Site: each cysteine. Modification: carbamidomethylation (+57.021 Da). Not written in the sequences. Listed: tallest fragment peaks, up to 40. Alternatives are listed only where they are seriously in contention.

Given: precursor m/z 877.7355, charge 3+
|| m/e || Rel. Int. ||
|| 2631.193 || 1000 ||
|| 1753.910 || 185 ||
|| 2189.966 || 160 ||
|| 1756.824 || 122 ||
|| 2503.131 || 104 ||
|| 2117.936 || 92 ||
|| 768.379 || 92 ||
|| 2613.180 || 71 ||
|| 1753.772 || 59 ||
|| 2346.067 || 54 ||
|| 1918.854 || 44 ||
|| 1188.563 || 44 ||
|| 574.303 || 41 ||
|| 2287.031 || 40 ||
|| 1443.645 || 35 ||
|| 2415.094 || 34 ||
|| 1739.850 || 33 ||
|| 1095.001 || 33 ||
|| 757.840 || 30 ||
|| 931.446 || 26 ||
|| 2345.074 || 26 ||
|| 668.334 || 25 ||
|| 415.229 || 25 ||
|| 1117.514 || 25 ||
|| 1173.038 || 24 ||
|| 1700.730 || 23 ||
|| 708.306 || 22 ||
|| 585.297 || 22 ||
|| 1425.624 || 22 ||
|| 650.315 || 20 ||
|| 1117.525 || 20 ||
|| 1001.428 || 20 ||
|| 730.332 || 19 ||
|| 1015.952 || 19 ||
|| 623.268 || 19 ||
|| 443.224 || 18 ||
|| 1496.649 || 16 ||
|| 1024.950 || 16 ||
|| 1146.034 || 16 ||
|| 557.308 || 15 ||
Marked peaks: y5 (574.30) | y7 (768.38) | y8 (931.45) | y9 (1117.53) | y10 (1188.56) | y16 (1918.85) | y18 (2117.94) | y19^2 (1095.00) | y21 (2345.07) | y21^2 (1173.04) | y23 (2503.13) | b6 (443.22) | b8 (585.30) | b15 (1443.65) | b16^2 (757.84) | b17 (1700.73) | b15-18 (1425.62) | b16-18 (1496.65) | a6 (415.23) | a8 (557.31) | precursor (2631.19) | y21 13C (2346.07)
Plausible peptides:
#1 GASAGVAAQHSQCFAAWYGHCPGLK (probable, 90%)
Mods: only the fixed ones; Mass error: -2.3 ppm; Intensity explained: 67%; Backbone bonds with an ion: 11 of 24; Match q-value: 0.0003; Source protein: Pyruvate dehydrogenase E1 component subunit beta, mitochondrial (Pdhb, Q9D051); Location: 149-173; Taxon: Mus musculus; Precursor neutral mass: 2630.185 Da; Residues the ladder does not order: G1-A2, S3-A4, G5-V6, H10-A15, G19-H20, C21-K25

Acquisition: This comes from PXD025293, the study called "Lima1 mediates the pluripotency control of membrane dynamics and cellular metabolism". Sample source (organism): Mus musculus. Sample conditions: treatment: proximity-dependent biotinylation of Lima1 interactors; extract: anti-biotin antibody enrichment of biotinylated peptides. Enzyme used for proteolysis: trypsin. Data were collected on timsTOF Pro. The software merged each recognised isotope cluster into one peak at charge 1.